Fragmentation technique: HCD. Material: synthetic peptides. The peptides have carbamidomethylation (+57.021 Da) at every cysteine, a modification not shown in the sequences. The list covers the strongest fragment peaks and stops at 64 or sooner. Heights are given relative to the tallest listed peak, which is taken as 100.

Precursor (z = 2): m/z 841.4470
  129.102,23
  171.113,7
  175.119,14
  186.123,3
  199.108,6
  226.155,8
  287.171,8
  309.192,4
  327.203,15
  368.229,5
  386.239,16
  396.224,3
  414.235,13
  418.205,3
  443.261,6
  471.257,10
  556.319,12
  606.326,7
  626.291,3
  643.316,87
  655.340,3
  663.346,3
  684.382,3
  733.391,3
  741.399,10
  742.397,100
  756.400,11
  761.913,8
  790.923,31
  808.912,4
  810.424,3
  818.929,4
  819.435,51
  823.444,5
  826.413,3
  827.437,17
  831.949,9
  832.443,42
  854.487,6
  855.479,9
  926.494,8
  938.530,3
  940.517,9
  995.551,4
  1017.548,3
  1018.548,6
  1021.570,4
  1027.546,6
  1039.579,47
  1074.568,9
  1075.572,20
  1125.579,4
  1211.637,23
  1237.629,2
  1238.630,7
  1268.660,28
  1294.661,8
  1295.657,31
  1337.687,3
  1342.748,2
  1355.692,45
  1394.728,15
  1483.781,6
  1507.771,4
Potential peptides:
* TPKSGPSSLAIPGAQDR (0.99)
Modifications: none
Molecular formula: C71H120N22O25
Cleavages seen: 12 of 16
Assigned peaks: y1 +R = 175.12, y3 +QD = 418.21, y6 +PGA = 643.32, y7 +I = 756.40, y8 +A = 827.44, y9 +L = 940.52, y10 +S = 1027.55, y12 +PS = 1211.64, y12++ = 606.33, y13 +G = 1268.66, y14 +S = 1355.69, y15 +K = 1483.78, y15++ = 742.40, y16++ +P = 790.92, b2 +TP = 199.11, b3 +K = 327.20, b4 +S = 414.24, b5 +G = 471.26, b7 +PS = 655.34, b10 +SLA = 926.49, b11 +I = 1039.58, b16 = 1507.77, y6-NH3 = 626.29, y14-H2O = 1337.69, y15-H2O++ = 733.39, b3-H2O = 309.19, b4-H2O = 396.22, b11-H2O = 1021.57, a2 = 171.11, a4 = 386.24, a5 = 443.26, precursor-H2O++ = 832.44, internal PK = 226.16